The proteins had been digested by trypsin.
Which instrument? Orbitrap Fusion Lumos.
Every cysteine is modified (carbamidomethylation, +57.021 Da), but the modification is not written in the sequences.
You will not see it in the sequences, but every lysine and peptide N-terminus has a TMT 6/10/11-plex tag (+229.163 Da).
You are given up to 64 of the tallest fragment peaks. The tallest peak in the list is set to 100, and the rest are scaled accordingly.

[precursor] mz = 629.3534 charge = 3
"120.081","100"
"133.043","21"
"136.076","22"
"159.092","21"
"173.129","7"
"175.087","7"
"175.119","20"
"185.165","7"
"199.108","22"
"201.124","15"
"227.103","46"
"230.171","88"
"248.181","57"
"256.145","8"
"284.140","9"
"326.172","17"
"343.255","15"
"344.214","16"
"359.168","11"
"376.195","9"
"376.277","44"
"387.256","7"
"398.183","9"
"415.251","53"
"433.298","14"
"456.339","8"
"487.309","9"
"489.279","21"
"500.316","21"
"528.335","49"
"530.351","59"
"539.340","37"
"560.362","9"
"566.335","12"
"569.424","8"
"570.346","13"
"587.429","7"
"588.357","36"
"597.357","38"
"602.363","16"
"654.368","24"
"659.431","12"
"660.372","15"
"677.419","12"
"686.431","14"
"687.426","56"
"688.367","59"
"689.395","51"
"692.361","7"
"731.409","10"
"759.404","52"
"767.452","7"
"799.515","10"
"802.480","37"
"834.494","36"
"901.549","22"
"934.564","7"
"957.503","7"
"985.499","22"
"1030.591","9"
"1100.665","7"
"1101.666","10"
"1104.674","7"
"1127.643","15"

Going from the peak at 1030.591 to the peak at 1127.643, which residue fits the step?
The observed gap, 97.052, agrees with the residue mass of proline (P), 97.053.

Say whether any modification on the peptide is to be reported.
No reportable modification.

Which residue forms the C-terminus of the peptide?
R, that is, arginine.

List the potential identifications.
NALCAPEVISLINSR (99%)

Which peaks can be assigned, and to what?
mz,ion
230.171,tag ion
688.367,b4
415.251,b2
759.404,b5
689.395,y6
528.335,b3
802.480,y7
901.549,y8
985.499,b7
133.043,imm(C(cam))
489.279,y4
175.119,y1
326.172,PEV internal
344.214,b1
602.363,y5
1127.643,y10
660.372,a4
359.168,y3-NH3
731.409,a5
376.195,y3
1030.591,y9
957.503,a7
387.256,a2
Further peaks fit a co-eluting peptide: LGSTVFVANLDYK (3+), giving y1 376.277, b3 487.309, y2 539.340, b4 588.357, y3 654.368, b5 687.426, y4 767.452, b6 834.494